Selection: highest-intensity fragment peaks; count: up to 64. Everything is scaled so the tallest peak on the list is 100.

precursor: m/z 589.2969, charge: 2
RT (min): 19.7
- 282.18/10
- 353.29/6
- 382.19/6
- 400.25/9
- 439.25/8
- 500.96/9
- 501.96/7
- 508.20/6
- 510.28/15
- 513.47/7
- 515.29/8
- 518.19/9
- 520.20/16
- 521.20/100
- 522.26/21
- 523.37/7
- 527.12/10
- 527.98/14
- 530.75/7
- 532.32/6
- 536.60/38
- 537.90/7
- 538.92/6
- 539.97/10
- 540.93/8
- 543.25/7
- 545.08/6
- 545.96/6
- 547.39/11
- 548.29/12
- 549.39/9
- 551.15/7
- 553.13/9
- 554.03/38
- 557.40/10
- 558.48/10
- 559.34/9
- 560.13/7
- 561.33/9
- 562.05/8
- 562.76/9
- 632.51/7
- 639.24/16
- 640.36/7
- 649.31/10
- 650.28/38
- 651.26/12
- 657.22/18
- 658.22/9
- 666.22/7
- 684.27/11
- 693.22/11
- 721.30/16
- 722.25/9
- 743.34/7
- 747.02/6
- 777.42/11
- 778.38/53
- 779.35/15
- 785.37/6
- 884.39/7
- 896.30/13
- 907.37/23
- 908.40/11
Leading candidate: AAGAEGAEPAAPR(+10) - 99%
Mass error: +2.5 ppm; Cleavages seen: 9 of 12; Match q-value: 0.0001
Peaks accounted for: y2 (282.18), y3 (353.29), b5-H2O (382.19), b5 (400.25), b6-H2O (439.25), y11++ (518.19), y5 (521.20), y5 isotope (522.26), y12++ (554.03), b8-H2O (639.24), b8-H2O isotope (640.36), y6 (650.28), y6 isotope (651.26), b8 (657.22), b8 isotope (658.22), y7 (721.30), y7 isotope (722.25), y8 (778.38), y8 isotope (779.35), b11 (896.30), y9 (907.37), y9 isotope (908.40)

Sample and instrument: The sample was prepared from Homo sapiens. The sample was digested using trypsin. Fragmentation: CID; instrument: LTQ Orbitrap Velos. Fragments were measured at unit resolution, so match them within 0.5 m/z.